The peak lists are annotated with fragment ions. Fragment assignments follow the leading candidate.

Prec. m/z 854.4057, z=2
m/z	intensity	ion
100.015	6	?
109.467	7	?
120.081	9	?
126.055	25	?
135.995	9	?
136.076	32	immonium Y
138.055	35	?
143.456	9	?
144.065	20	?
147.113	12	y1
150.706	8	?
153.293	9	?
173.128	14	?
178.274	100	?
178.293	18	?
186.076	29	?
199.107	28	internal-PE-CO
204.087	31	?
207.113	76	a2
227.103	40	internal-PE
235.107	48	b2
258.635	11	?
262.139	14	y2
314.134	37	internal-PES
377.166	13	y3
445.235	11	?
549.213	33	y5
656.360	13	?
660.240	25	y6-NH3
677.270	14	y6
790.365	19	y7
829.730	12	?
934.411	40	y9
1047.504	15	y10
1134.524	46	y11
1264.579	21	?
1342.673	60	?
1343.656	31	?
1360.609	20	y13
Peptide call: AYIPESLGSLQGDDDK
Confidence in the match: very high, 99%
Intensity explained: 51%; Bonds covered: 11 of 15; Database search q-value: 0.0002; Measured neutral mass: 1706.797 Da; Termini: one end was not made by the enzyme

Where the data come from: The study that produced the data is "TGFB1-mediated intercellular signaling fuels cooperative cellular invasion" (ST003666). The sample was prepared from Homo sapiens. The sample: material: conditioned medium; strain: leader subpopulation. The protease here was trypsin. Which instrument and fragmentation? Thermo Orbitrap Fusion Lumos Tribrid and HCD.